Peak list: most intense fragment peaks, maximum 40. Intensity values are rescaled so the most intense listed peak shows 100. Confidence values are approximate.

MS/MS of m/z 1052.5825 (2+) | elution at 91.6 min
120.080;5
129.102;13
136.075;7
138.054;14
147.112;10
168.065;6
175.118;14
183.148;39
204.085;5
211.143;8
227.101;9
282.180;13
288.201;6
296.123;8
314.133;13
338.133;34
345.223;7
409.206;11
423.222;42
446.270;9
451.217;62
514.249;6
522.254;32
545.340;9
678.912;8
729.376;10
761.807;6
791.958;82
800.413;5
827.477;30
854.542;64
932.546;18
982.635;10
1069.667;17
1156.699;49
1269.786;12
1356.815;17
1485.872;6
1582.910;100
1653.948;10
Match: [Gln->pyro-Glu]-QEPIAPESISSKPVIVTGLR, almost certain
Molecular formula: C94H158N24O30; Monoisotopic mass: 2103.1576 Da; Intensity explained: 88%; Backbone bonds with an ion: 15 of 19; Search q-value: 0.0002; Protein's organism: Mus musculus; Precursor neutral mass: 2103.150 Da
Peak labels: 1582.910 (y15), 791.958 (y15²⁺), 854.542 (y8), 451.217 (b4), 1156.699 (y11), 423.222 (a4), 183.148 (internal-PI-CO), 338.133 (b3), 522.254 (b5), 827.477 (y16²⁺), 932.546 (y18²⁺), 1069.667 (y10), 1356.815 (y13), 175.118 (y1), 314.133 (internal-PES), 282.180 (internal-PIA), 1269.786 (y12), 982.635 (y9), 1653.948 (y16), 545.340 (y5), 227.101 (internal-EP), 446.270 (y4), 678.912 (y13²⁺), 296.123 (internal-PES-H2O), 211.143 (internal-PI), 345.223 (y3), 288.201 (y2), 514.249 (internal-PESIS)

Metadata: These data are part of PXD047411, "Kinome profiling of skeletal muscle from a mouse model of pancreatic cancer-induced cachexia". Derived from Mus musculus. The study examines how pancreatic cancer-induced cachexia changes the active kinome of skeletal muscle. Mice received orthotopic pancreatic cancer cells or a sham surgery. Quadriceps muscle was collected when tumour-bearing mice showed cachexia and was profiled by kinase inhibitor bead enrichment and LC-MS/MS. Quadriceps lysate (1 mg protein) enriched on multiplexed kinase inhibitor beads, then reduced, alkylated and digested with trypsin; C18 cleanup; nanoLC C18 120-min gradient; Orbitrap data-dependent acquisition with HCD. Sample details: strain: C57BL/6J; material: quadriceps muscle; extract: multiplexed kinase inhibitor bead enrichment. Enzyme: trypsin. Precursors were fragmented using HCD; instrument: Q Exactive HF.